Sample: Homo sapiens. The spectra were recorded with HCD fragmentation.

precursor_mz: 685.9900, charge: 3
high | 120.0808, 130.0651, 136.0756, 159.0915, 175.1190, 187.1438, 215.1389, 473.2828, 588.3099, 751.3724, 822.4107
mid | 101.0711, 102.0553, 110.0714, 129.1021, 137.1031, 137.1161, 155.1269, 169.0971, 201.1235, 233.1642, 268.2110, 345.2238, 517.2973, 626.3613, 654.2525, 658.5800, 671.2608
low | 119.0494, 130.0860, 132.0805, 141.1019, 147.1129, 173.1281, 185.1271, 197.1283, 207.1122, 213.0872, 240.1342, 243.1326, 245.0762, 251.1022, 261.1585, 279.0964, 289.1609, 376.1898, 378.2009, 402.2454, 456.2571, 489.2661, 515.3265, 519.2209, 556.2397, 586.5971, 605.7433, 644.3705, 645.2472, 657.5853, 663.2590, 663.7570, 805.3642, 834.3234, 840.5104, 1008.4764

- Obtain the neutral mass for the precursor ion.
  Using (m/z − 1.00728) × 3, the mass is 2054.948 Da.

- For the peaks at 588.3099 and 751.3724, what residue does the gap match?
  A difference of 163.0625 is observed; it matches tyrosine (Y), residue mass 163.0633.

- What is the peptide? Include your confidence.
  - TIYPAAGGSDDWAYDQGIR 0.90

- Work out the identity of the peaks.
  [(101.0711, "immonium Q"), (136.0756, "immonium Y"), (141.1019, "int. PA-CO"), (159.0915, "immonium W"), (169.0971, "int. PA"), (175.1190, "y1"), (187.1438, "a2"), (197.1283, "b2-H2O"), (215.1389, "b2"), (240.1342, "int. PAA"), (251.1022, "int. YD-CO"), (279.0964, "int. YD"), (345.2238, "y3"), (376.1898, "y6^2"), (378.2009, "b3"), (456.2571, "y4-NH3"), (473.2828, "y4"), (588.3099, "y5"), (751.3724, "y6"), (822.4107, "y7")]

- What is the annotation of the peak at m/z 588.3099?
  m/z 588.3099 is labelled y5, which refers to the last 5 residues (DQGIR), charge 1+.

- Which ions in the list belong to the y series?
  y1, y3, y4, y5, y6 and y7.

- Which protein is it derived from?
  Carboxypeptidase B (CPB1, P15086), residues 354 to 372.

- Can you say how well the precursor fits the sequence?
  The theoretical value, m/z 685.9851, yields a relative error of +7.2 ppm.